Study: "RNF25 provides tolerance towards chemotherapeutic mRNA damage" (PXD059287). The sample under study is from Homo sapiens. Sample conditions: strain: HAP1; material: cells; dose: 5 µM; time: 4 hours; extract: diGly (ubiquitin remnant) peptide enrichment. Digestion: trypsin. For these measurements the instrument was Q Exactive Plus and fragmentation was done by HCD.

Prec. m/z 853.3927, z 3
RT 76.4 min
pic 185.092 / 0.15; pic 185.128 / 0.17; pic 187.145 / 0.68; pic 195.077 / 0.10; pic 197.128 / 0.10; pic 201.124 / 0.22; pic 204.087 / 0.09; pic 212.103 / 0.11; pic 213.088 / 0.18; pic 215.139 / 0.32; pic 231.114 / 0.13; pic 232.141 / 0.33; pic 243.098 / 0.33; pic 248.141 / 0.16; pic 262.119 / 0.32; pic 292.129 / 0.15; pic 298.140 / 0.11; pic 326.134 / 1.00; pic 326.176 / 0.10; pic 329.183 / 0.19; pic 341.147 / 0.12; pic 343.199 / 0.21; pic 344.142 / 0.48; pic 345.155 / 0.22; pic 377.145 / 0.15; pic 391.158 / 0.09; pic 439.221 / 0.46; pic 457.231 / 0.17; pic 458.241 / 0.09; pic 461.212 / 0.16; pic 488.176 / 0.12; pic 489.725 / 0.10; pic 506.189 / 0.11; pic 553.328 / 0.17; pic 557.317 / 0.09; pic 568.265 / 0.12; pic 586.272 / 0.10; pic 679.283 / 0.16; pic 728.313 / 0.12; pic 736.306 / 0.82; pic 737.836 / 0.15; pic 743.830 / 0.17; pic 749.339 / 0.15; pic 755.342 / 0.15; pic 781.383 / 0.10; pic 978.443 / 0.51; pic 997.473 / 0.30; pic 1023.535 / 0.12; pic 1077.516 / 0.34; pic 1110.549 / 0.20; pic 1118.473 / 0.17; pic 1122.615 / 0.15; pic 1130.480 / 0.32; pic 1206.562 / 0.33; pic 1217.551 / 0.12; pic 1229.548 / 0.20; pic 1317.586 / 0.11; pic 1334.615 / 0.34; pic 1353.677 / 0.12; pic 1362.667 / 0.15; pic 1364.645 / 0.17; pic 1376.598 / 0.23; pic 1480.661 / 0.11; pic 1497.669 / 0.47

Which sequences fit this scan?
* [+42.0106]-AETLEFNDVYQEVK[+114.0429]GSMNDGR	0.99

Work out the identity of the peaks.
187.145 = internal-TL-CO; 197.128 = internal-TL-H2O; 215.139 = internal-TL; 232.141 = y2; 243.098 = b2; 262.119 = internal-FN; 292.129 = internal-YQ; 326.134 = b3-H2O; 344.142 = b3; 377.145 = internal-FND; 439.221 = b4-H2O; 457.231 = b4; 461.212 = y4; 489.725 = y8++; 506.189 = internal-EFND; 568.265 = b5-H2O; 586.272 = b5; 679.283 = y6; 736.306 = y7; 749.339 = y12++; 978.443 = y8; 1077.516 = y9; 1206.562 = y10; 1317.586 = y11-NH3; 1334.615 = y11; 1480.661 = y12-NH3; 1497.669 = y12